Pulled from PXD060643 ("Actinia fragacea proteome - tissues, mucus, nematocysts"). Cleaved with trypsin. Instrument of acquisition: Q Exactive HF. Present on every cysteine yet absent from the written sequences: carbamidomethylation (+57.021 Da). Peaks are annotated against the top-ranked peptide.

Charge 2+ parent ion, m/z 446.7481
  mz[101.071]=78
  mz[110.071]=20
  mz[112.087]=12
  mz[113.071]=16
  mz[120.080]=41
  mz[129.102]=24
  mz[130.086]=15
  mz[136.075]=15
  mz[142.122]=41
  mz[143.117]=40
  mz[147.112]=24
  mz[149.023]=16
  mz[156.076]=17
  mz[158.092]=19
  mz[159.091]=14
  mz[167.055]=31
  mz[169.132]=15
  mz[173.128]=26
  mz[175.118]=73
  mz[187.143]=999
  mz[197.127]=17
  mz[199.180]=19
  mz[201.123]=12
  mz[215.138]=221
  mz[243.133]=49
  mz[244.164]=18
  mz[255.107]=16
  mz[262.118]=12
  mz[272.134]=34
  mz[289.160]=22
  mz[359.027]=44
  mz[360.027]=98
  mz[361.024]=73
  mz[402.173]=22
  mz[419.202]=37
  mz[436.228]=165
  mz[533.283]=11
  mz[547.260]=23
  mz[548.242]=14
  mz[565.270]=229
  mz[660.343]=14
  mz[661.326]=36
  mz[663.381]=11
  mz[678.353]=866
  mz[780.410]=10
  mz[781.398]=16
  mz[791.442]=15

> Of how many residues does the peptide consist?
7 residues in total.

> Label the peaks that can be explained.
187.143 a2
678.353 y5
565.270 y4
215.138 b2
436.228 y3
175.118 y1
243.133 LE internal
120.080 F immonium
419.202 y3-NH3
661.326 y5-NH3
272.134 y2-NH3
547.260 y4-H2O
289.160 y2
158.092 y1-NH3
197.127 b2-H2O
791.442 y6
548.242 y4-NH3
660.343 y5-H2O
112.087 R-NH3 immonium
262.118 FN internal

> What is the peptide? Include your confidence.
  TILEFNR 90%
  TLLEFNR 10%
Leucine and isoleucine cannot be told apart here.

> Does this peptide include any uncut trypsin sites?
The peptide contains none.